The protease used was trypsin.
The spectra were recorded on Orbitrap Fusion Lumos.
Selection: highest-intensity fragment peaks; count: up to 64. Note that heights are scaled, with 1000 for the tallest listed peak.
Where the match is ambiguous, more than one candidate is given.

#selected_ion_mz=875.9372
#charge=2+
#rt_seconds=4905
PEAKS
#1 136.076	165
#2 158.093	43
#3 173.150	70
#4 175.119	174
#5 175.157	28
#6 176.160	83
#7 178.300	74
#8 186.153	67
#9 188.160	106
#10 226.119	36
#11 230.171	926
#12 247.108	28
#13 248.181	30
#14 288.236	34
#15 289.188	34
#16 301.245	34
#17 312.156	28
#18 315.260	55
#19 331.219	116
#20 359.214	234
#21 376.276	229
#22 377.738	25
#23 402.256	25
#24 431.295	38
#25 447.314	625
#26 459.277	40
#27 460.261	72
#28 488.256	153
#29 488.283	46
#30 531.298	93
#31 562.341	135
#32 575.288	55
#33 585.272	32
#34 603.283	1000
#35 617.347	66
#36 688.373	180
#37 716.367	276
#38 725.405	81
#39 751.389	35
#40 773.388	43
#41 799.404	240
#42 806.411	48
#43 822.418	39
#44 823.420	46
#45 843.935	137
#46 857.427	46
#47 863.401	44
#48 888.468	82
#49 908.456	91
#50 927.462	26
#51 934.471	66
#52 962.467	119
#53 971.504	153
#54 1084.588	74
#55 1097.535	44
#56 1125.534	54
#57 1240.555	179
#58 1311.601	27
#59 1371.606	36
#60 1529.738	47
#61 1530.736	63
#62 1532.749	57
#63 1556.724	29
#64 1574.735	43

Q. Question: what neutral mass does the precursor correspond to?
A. Evaluating 2 × (m/z − 1.00728) gives 1749.860 Da.

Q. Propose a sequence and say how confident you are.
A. [+229.1629]-EEDIM[+15.9949]YYDAK[+229.1629]
Match probability: 99%
Next best: none in contention

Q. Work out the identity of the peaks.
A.
136.076,imm. Y
230.171,intact tag
331.219,a1
359.214,b1
376.276,y1
447.314,y2
460.261,a2
488.256,b2
562.341,y3
575.288,a3
585.272,b3-18
603.283,b3
688.373,a4
716.367,b4
725.405,y4
799.404,b5-64
843.935,precursor-64^2
863.401,b5
888.468,y5
962.467,b6-64
971.504,y6-64
1084.588,y7-64
1125.534,b7-64
1240.555,b8-64
1311.601,b9-64

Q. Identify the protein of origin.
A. Voltage-dependent calcium channel subunit alpha-2/delta-2 (Cacna2d2, Q6PHS9), residues 159 to 168.